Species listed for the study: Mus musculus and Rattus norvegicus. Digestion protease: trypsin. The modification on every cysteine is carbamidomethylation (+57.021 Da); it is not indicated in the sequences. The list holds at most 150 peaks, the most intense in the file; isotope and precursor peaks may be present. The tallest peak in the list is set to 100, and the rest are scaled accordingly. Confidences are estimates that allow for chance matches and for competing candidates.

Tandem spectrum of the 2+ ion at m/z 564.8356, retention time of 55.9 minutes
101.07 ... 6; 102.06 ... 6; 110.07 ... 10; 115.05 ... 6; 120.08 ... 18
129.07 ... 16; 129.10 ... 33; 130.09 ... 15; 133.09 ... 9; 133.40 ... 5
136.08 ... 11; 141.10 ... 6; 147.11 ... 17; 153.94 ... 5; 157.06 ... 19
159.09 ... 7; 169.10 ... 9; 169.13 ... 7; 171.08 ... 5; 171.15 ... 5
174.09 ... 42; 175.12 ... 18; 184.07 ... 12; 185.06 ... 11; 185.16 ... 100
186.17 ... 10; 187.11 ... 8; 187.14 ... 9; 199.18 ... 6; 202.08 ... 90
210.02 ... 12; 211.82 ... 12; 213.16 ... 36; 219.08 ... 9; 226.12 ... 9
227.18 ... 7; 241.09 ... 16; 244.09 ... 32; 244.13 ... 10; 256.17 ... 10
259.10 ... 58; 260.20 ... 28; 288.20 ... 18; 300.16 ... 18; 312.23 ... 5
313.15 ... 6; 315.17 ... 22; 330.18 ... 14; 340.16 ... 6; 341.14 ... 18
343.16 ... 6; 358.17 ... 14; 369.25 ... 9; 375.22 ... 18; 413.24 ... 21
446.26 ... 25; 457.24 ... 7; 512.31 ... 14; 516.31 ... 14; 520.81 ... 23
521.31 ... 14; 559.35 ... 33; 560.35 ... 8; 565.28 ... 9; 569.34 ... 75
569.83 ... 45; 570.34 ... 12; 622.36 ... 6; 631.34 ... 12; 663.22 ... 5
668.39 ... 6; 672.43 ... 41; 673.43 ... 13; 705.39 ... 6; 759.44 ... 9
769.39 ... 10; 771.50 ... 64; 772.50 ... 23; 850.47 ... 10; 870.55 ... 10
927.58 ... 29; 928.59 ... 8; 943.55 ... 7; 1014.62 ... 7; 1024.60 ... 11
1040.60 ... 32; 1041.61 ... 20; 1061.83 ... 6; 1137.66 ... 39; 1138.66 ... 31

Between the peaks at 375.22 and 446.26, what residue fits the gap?
The spacing of 71.04 matches alanine (A), whose residue mass is 71.04.

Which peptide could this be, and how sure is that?
1. NSGVVILADLK (high)

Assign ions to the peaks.
y1-H2O 129.10
y1-NH3 130.09
y1 147.11
a2 174.09
b2-H2O 184.07
b2-NH3 185.06
b2 202.08
int. SGV-H2O 226.12
b3-H2O 241.09
int. SGV 244.13
int. GVV 256.17
b3 259.10
y2 260.20
int. LAD 300.16
a4 330.18
b4-H2O 340.16
b4-NH3 341.14
b4 358.17
int. GVVI 369.25
y3 375.22
int. ILAD 413.24
y4 446.26
b5 457.24
y5 559.35
y5+i 560.35
y6 672.43
y6+i 673.43
y7 771.50
y7+i 772.50
y9 927.58
y9+i 928.59
y10 1014.62